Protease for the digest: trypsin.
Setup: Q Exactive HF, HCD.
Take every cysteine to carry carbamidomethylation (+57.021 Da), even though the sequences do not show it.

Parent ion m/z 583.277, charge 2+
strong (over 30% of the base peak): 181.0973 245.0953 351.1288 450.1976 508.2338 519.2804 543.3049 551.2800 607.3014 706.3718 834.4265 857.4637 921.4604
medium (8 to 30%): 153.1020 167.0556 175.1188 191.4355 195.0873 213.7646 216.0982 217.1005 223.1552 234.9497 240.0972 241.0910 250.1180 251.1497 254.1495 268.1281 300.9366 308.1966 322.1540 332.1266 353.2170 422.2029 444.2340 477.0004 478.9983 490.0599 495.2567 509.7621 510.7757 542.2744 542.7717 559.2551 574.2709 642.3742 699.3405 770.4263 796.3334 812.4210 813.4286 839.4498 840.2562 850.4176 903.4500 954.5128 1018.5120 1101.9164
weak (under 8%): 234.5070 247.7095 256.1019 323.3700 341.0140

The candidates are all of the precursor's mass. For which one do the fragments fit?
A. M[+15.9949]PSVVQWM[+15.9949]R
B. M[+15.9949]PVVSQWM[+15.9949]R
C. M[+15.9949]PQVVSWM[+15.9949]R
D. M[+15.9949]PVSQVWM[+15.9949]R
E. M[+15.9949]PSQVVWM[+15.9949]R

(E)
How many b and y ions does each candidate match? 9 for A, 7 for B, 7 for C, 9 for D and 12 for E.

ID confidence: 0.99
Assignments: 551.2800: precursor-CH4SO^2; 607.3014: y4; 181.0973: b2-CH4SO; 508.2338: y3; 245.0953: b2; 706.3718: y5; 857.4637: y7-CH4SO; 921.4604: y7; 543.3049: y4-CH4SO; 834.4265: y6; 770.4263: y6-CH4SO; 444.2340: y3-CH4SO; 175.1188: y1; 217.1005: a2; 954.5128: y8-CH4SO; 642.3742: y5-CH4SO; 574.2709: precursor-H2O^2; 903.4500: y7-H2O; 559.2551: b5; 1018.5120: y8; 509.7621: y8^2; 322.1540: y2; 268.1281: b3-CH4SO; 495.2567: b5-CH4SO; 332.1266: b3